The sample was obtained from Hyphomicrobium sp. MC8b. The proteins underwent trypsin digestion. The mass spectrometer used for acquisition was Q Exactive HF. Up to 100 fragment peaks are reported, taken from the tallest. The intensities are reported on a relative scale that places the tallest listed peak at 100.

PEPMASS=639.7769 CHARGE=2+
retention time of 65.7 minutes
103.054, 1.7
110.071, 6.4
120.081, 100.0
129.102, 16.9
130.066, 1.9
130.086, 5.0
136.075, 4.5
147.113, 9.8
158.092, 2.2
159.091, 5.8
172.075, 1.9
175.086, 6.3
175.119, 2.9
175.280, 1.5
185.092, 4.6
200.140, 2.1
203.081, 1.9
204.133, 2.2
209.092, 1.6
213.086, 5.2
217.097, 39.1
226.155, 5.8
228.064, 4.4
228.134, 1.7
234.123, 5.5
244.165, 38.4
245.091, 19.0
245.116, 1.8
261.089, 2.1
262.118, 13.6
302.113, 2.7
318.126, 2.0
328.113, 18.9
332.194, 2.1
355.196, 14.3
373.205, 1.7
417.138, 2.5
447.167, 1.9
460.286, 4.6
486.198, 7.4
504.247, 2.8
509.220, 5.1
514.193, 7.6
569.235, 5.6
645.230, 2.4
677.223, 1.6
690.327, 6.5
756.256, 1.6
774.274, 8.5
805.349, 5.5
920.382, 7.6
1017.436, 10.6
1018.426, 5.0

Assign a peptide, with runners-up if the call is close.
{"FNPDDWMEPK": "99%"}

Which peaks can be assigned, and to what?
120.081 imm F; 129.102 y1-H2O; 130.086 y1-NH3; 147.113 y1; 159.091 imm W; 185.092 internal-PD-CO; 213.086 internal-PD; 226.155 y2-H2O; 234.123 a2; 244.165 y2; 245.091 b2-NH3; 261.089 internal-ME; 262.118 b2; 302.113 internal-DW; 318.126 internal-WM; 328.113 internal-PDD; 355.196 y3-H2O; 373.205 y3; 417.138 internal-DDW; 447.167 internal-WME; 504.247 y4; 509.220 y8^2+; 514.193 internal-PDDW; 645.230 internal-PDDWM; 690.327 y5; 774.274 internal-PDDWME; 805.349 y6; 920.382 y7; 1017.436 y8

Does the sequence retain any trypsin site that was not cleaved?
None were missed.

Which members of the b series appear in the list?
b2.

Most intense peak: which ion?
Ion imm F is the peak at m/z 120.081: the immonium ion of phenylalanine.